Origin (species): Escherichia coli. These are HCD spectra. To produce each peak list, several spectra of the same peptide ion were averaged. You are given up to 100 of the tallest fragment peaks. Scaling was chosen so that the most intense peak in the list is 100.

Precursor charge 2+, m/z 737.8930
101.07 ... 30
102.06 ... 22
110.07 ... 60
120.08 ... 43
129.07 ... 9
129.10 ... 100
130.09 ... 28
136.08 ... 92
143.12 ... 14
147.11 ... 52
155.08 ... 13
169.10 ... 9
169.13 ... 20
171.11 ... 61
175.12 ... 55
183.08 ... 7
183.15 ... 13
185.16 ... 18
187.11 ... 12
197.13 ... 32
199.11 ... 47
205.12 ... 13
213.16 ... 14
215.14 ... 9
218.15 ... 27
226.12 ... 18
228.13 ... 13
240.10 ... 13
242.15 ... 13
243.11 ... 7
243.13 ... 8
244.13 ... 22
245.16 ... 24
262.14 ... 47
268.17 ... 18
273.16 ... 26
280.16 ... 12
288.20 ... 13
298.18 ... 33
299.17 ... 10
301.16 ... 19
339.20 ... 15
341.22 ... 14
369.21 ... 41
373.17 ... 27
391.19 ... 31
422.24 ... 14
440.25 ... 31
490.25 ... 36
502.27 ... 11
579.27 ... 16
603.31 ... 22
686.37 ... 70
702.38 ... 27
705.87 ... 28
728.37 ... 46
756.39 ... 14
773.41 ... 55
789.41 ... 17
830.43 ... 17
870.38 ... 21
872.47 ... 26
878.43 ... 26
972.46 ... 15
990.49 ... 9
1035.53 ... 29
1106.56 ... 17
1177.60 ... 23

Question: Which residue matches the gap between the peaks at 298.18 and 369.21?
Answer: The gap amounts to 71.03; the matching residue is alanine (A) at residue mass 71.04.

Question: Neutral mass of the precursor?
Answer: 1473.771 Da, calculated as (m/z − 1.00728) × 2.

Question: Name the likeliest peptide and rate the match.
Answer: TPVAAYVSPVVEGK(+58.01) (prob. 99%)

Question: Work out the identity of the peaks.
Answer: imm E = 102.06, imm Y = 136.08, internal-PV-CO = 169.13, a2+ = 171.11, y1-H2O+ = 187.11, internal-PV = 197.13, b2+ = 199.11, y1+ = 205.12, internal-VAA = 242.15, y2-H2O+ = 244.13, y2+ = 262.14, internal-PVA = 268.17, b3-H2O+ = 280.16, b3+ = 298.18, b3+ isotope = 299.17, internal-PVAA = 339.20, a4+ = 341.22, b4+ = 369.21, y3-H2O+ = 373.17, y3+ = 391.19, b5-H2O+ = 422.24, b5+ = 440.25, y4+ = 490.25, internal-PVAAY = 502.27, b6+ = 603.31, y6+ = 686.37, b7+ = 702.38, y7-NH3+ = 756.39, y7+ = 773.41, b8+ = 789.41, y8+ = 872.47, y9+ = 1035.53, y10+ = 1106.56, y11+ = 1177.60